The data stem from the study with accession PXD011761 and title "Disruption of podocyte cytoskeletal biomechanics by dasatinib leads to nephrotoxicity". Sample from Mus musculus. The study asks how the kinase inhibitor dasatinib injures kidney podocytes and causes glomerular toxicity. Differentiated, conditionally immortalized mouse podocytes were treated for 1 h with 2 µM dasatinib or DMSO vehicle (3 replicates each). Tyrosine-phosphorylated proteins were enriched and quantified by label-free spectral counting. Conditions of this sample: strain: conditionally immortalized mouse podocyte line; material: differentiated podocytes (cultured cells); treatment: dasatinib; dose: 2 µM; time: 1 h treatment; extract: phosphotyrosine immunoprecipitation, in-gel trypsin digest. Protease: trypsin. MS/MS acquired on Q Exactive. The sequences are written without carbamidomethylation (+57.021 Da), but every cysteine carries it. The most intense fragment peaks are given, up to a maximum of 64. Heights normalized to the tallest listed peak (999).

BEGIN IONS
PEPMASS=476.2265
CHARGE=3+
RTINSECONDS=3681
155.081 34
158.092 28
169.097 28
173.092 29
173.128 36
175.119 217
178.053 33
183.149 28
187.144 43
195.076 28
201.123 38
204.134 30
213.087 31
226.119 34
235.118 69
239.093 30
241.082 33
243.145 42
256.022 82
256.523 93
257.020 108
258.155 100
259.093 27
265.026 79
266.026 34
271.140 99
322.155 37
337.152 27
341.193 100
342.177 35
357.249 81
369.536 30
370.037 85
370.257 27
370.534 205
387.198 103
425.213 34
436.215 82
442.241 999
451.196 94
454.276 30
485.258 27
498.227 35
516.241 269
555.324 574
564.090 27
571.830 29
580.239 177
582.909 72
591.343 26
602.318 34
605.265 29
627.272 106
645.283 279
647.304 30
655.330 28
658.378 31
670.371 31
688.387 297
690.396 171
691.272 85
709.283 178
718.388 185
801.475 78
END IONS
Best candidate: IVSDFREEM[Oxidation]ER
Chance of being right: 0.90
Modifications: oxidation on M9
Matched intensity: 29%
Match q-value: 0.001
Precursor neutral mass: 1425.658 Da
Residues the ladder does not order: I1-R6, M9-E10
Matched peaks:
158.092,y1-NH3
175.119,y1
387.198,y3-CH4SO
451.196,y3
516.241,y4-CH4SO
580.239,y4
645.283,y5-CH4SO
690.396,a6
691.272,y5-H2O
709.283,y5
718.388,b6